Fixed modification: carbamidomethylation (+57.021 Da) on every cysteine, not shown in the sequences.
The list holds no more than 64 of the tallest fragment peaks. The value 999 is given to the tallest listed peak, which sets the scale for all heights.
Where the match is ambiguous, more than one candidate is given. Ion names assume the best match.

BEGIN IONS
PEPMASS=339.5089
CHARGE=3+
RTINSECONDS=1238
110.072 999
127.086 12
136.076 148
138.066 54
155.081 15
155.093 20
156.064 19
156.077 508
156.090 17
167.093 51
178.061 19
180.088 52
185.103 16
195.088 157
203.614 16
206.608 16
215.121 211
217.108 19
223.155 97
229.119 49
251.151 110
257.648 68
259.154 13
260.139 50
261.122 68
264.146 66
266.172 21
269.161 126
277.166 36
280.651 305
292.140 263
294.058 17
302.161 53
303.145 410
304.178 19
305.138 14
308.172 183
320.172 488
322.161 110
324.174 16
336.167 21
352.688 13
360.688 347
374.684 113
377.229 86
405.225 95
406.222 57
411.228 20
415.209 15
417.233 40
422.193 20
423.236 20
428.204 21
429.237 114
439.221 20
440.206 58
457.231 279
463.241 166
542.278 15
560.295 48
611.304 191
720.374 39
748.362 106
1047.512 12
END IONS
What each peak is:
156.077,y1
269.161,y2
406.222,y3
203.614,y3^2+
463.241,y4
560.295,y5
280.651,y5^2+
320.172,b2
457.231,b3
229.119,b3^2+
611.304,b5
748.362,b6
374.684,b6^2+
138.066,y1-18
251.151,y2-18
302.161,b2-18
303.145,b2-17
439.221,b3-18
440.206,b3-17
429.237,a3
720.374,a6
127.086,int PG-28
155.081,int PG
167.093,int GH-28
195.088,int GH
292.140,int HPG
308.172,int GHI
405.225,int PGHI
110.072,imm. H
136.076,imm. Y
Peptide call: YRHPGHIH
Certainty: 90%
Lower-ranked matches: -
Modifications: none
Elemental formula: C46H65N17O10
Monoisotopic mass: 1015.5100 Da
Cleavages seen: 6 of 7
Protein's organism: Homo sapiens
Neutral mass: 1015.505 Da

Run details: The sample was sourced from Homo sapiens. Fragmentation method: HCD.